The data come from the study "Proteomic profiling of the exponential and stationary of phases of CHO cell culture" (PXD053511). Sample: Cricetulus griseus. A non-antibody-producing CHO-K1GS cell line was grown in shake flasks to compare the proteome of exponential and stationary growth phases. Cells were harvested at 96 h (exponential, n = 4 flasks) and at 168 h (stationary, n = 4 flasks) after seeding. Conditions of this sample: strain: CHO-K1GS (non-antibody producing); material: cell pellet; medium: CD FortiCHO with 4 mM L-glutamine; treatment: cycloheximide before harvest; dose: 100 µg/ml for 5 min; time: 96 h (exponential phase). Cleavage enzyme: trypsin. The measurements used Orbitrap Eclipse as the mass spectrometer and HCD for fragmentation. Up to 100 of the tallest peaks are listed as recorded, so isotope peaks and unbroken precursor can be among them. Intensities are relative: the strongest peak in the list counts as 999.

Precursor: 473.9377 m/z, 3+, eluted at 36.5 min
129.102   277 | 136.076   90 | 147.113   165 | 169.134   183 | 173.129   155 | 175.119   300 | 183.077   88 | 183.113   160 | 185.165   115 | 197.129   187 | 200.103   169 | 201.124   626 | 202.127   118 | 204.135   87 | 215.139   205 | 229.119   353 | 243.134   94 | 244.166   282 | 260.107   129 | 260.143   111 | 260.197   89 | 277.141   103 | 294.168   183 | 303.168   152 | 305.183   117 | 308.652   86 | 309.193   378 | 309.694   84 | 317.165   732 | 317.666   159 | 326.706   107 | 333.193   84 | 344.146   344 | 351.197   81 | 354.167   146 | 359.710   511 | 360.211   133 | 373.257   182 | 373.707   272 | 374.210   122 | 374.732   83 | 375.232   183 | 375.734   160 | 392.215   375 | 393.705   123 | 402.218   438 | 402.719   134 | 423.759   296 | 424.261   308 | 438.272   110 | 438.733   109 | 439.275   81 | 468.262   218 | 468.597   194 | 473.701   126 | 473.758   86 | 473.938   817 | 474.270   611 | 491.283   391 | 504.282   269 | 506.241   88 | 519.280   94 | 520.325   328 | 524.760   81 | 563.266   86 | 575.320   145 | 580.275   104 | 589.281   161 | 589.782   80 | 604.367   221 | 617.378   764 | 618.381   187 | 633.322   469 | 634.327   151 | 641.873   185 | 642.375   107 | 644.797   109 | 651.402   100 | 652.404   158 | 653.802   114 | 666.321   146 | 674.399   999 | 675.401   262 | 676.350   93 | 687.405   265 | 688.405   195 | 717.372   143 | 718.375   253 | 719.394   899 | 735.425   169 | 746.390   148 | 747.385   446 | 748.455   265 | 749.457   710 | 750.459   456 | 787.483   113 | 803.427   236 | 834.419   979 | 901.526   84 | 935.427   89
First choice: HRPQNLGPFVVR
Est. probability: 0.99
Modified residues: none
Molecular formula: C64H102N22O15
Monoisotopic mass: 1418.7895 Da
Mass error: +1.2 ppm
Precursor neutral mass: 1418.791 Da
Order not fixed by the main ion series: P3-Q4
What each peak is:
m/z 175.12: y1
m/z 260.14: b4++
m/z 277.14: b2-NH3
m/z 294.17: b2
m/z 308.65: b5-NH3++
m/z 309.19: y5++
m/z 309.69: y5++ iso1
m/z 317.17: b5++
m/z 317.67: b5++ iso1
m/z 373.26: y3
m/z 373.71: b6++
m/z 374.21: b6++ iso1
m/z 393.71: b7-NH3++
m/z 402.22: b7++
m/z 402.72: b7++ iso1
m/z 468.26: precursor-NH3+++
m/z 468.60: precursor-NH3+++ iso1
m/z 473.94: precursor+++
m/z 474.27: precursor+++ iso1
m/z 519.28: b4
m/z 520.33: y4
m/z 617.38: y5
m/z 618.38: y5 iso1
m/z 633.32: b5
m/z 634.33: b5 iso1
m/z 641.87: y11++
m/z 642.38: y11++ iso1
m/z 674.40: y6
m/z 675.40: y6 iso1
m/z 787.48: y7
m/z 803.43: b7
m/z 901.53: y8
Looks chimeric with: LDDLVSTGK (2+), giving y1 147.11, y2 204.14, b2 229.12, y3 305.18, b3 344.15, y4 392.22, y5 491.28, y6 604.37, y7 719.39, y8 834.42